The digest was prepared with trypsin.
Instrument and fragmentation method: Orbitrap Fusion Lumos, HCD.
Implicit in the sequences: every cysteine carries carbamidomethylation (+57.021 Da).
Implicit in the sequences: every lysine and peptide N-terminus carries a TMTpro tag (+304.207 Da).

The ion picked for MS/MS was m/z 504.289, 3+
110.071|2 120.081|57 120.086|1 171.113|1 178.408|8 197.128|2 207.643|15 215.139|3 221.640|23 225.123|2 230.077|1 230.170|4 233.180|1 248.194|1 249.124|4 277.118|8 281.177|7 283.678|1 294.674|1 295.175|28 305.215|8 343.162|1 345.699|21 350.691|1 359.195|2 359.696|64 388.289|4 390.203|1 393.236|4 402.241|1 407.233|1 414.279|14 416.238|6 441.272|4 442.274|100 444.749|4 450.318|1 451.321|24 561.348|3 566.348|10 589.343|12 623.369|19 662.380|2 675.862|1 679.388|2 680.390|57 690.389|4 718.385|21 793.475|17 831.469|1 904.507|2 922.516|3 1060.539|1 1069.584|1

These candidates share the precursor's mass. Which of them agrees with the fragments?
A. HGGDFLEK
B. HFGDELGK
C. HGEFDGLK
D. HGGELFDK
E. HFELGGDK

Answer: E

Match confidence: secure
Interpreted peaks:
imm H	110.071
imm F	120.081
internal-LG	171.113
b1^2	221.640
internal-GGD	230.077
internal-FE-28	249.124
internal-FE	277.118
y2^2	283.678
b2^2	295.175
tag ion	305.215
internal-LGGD	343.162
b3-18^2	350.691
b3^2	359.696
internal-FEL	390.203
b4-18^2	407.233
a1	414.279
b4^2	416.238
b1	442.274
b5^2	444.749
y1	451.321
a2	561.348
y2	566.348
b2	589.343
y3	623.369
y4-18	662.380
y4	680.390
a3	690.389
b3	718.385
y5	793.475
b4	831.469
y6-18	904.507
y6	922.516
b7	1060.539
y7	1069.584